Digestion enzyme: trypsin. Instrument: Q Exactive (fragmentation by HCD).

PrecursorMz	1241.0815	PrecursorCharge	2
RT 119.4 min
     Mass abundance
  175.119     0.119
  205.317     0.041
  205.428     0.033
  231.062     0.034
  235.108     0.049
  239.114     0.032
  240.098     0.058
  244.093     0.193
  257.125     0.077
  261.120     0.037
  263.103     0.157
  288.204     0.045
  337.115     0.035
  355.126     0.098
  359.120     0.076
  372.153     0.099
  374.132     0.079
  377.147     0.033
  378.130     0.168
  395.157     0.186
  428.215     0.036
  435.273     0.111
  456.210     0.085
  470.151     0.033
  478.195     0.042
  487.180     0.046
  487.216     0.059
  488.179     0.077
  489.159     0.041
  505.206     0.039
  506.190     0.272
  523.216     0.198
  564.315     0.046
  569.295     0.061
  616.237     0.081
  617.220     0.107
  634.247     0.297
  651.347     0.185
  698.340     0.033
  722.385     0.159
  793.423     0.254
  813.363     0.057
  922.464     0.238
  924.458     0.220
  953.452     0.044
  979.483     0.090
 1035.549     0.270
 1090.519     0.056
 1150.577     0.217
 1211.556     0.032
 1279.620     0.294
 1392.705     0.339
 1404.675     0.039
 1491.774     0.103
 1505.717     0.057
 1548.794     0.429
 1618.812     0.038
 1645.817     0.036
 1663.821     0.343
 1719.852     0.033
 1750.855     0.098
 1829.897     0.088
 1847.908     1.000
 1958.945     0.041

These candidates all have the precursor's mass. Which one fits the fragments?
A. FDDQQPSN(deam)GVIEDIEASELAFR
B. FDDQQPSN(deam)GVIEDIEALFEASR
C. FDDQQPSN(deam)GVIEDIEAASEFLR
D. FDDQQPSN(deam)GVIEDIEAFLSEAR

FDDQQPSN(deam)GVIEDIEAASEFLR, choice C. Matched b and y ions per candidate: 18 for A, 18 for B, 22 for C and 18 for D.

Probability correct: 0.99
Peak assignments: 175.119 (y_1); 231.062 (int. DD); 235.108 (a_2); 244.093 (int. DQ); 257.125 (int. QQ); 263.103 (b_2); 288.204 (y_2); 359.120 (int. DDQ); 372.153 (int. DQQ); 378.130 (b_3); 435.273 (y_3); 456.210 (int. PSN(deam)GV); 478.195 (a_4); 487.180 (int. DDQQ); 488.179 (b_4-H2O); 489.159 (b_4-NH3); 506.190 (b_4); 564.315 (y_4); 569.295 (int. PSN(deam)GVI); 616.237 (b_5-H2O); 617.220 (b_5-NH3); 634.247 (b_5); 651.347 (y_5); 722.385 (y_6); 793.423 (y_7); 922.464 (y_8); 924.458 (y_17++); 979.483 (y_18-H2O++); 1035.549 (y_9); 1150.577 (y_10); 1279.620 (y_11); 1392.705 (y_12); 1491.774 (y_13); 1548.794 (y_14); 1645.817 (y_15-H2O); 1663.821 (y_15); 1750.855 (y_16); 1829.897 (y_17-H2O); 1847.908 (y_17); 1958.945 (y_18-NH3)